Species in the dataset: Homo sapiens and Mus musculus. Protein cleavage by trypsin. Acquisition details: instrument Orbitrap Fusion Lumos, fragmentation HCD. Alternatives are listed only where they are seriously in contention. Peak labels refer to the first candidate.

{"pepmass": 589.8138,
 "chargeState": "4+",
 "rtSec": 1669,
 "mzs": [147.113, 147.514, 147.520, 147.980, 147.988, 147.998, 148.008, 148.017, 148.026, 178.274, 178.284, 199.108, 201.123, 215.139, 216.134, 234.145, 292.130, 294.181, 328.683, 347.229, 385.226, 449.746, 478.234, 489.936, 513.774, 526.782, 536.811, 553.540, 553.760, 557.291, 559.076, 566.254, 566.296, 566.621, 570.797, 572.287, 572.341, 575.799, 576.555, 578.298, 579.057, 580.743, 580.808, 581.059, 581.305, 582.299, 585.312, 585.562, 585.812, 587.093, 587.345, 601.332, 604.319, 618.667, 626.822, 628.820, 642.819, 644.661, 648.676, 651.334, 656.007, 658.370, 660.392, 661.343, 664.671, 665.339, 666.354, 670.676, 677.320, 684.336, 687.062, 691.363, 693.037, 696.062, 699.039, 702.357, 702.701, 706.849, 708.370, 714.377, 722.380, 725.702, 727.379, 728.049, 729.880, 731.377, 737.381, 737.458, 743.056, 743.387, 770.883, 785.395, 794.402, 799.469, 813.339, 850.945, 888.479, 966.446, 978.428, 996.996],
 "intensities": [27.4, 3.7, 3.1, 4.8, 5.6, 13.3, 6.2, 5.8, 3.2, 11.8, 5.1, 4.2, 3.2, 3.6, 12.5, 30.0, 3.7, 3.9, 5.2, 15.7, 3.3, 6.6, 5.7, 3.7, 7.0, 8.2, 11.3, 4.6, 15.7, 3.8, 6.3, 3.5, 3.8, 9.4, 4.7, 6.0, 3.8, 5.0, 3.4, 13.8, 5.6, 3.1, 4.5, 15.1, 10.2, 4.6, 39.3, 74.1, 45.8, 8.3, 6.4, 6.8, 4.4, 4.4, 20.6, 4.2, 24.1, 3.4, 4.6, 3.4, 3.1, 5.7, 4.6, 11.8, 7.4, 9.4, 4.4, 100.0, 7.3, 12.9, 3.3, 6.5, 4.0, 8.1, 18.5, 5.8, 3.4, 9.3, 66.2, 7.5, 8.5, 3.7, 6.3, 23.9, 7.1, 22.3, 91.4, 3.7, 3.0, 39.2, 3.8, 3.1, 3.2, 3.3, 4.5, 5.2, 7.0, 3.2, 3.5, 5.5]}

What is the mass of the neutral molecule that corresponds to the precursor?
In daltons, 2355.226, from (m/z − 1.00728) × 4.

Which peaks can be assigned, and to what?
y1 (147.113) | y2 (234.145) | y3 (347.229) | y6 (660.392) | y9^2 (536.811) | y10^2 (601.332) | y12^2 (729.880) | y13^2 (794.402) | y14^2 (850.945) | y16^3 (648.676) | y17^3 (691.363) | b5^2 (328.683) | b6^2 (385.226) | b7^2 (449.746) | b8^2 (513.774) | b9^2 (578.298) | b10^2 (642.819) | b11^2 (706.849) | b12^2 (770.883) | b16^3 (670.676) | b17^3 (708.370) | b18^3 (737.381) | y2-18 (216.134) | y7-17 (799.469) | y13-18^2 (785.395) | b16-17^2 (996.996) | p-18^4 (585.312) | p-17^4 (585.562) | int LS (201.123) | p-17^4 M+1 (585.812)

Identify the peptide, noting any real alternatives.
QRQSRLEQEEQQRLAELSK - firm, 99%

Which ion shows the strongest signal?
m/z 670.676 is b16^3: the first 16 residues (QRQSRLEQEEQQRLAE), charge 3+.